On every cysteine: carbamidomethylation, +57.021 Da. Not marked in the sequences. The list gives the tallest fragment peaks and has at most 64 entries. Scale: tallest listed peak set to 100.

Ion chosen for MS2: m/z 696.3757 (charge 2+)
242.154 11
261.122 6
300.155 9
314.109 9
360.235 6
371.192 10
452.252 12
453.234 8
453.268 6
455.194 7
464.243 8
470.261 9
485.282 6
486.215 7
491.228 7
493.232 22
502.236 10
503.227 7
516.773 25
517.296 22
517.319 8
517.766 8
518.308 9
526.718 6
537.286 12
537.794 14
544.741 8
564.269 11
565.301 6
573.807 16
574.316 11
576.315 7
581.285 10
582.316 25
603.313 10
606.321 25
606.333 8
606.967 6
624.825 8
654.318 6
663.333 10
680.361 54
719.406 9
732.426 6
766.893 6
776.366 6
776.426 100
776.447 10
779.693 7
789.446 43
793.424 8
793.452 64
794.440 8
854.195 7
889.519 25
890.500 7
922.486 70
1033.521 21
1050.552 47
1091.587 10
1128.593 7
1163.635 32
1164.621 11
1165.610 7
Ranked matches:
  EVLQEIYQELK: 0.99
Modifications: none; Molecular formula: C63H102N14O21; Theoretical neutral mass: 1390.7344 Da; Share of listed intensity explained: 54%; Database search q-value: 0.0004; Organism: Candidatus Lokiarchaeum
Labelled peaks:
internal LQE 371.192
b4-H2O 452.252
b4-NH3 453.234
b4 470.261
y8-H2O++ 516.773
y4 517.296
y9-NH3++ 573.807
b5-H2O 581.285
y9++ 582.316
y5-NH3 663.333
y5 680.361
y6-NH3 776.426
y6 793.452
y7 922.486
y8-NH3 1033.521
y8 1050.552
y9 1163.635

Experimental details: Sample origin: Candidatus Lokiarchaeum ossiferum. Experimental condition: material: formaldehyde-crosslinked cell lysate; treatment: anti-Lokiactin antibody pull-down; extract: immunoprecipitation, on-bead digest. Cleaved with trypsin. Note that the instrument was timsTOF HT.